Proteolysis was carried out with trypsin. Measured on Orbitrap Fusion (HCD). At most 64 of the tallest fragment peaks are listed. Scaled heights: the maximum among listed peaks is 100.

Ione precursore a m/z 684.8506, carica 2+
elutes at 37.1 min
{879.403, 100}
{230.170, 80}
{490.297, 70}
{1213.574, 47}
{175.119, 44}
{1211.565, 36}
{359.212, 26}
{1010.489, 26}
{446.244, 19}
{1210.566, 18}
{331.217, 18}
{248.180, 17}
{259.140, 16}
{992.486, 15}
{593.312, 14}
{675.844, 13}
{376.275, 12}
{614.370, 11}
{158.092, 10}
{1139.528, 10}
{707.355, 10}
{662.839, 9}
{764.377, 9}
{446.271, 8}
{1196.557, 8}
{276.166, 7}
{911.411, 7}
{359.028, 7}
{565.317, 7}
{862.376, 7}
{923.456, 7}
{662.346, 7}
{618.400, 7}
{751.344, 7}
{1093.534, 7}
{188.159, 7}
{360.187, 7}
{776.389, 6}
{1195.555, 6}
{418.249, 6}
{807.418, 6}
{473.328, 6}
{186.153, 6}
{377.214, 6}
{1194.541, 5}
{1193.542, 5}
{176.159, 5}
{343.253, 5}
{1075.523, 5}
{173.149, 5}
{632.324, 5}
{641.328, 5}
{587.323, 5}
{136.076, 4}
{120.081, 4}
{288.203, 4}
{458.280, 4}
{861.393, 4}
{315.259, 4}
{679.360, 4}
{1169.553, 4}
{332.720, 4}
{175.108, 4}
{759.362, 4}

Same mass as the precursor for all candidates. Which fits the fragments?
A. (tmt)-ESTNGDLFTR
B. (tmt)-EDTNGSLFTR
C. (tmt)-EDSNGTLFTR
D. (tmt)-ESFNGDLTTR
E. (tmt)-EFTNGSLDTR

D fits best. Ion matches (b and y): 7 for A, 5 for B, 5 for C, 16 for D and 5 for E.

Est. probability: 0.99
Matched peaks: 175.119 (y1); 276.166 (y2); 377.214 (y3); 490.297 (y4); 662.346 (y6); 776.389 (y7); 923.456 (y8); 1010.489 (y9); 359.212 (b1); 446.244 (b2); 593.312 (b3); 707.355 (b4); 764.377 (b5); 879.403 (b6); 992.486 (b7); 1093.534 (b8); 158.092 (y1-NH3); 259.140 (y2-NH3); 360.187 (y3-NH3); 759.362 (y7-NH3); 861.393 (b6-H2O); 862.376 (b6-NH3); 1075.523 (b8-H2O); 331.217 (a1); 418.249 (a2); 565.317 (a3); 679.360 (a4); 675.844 (p-H2O^2); 120.081 (immonium F); 230.170 (tag ion)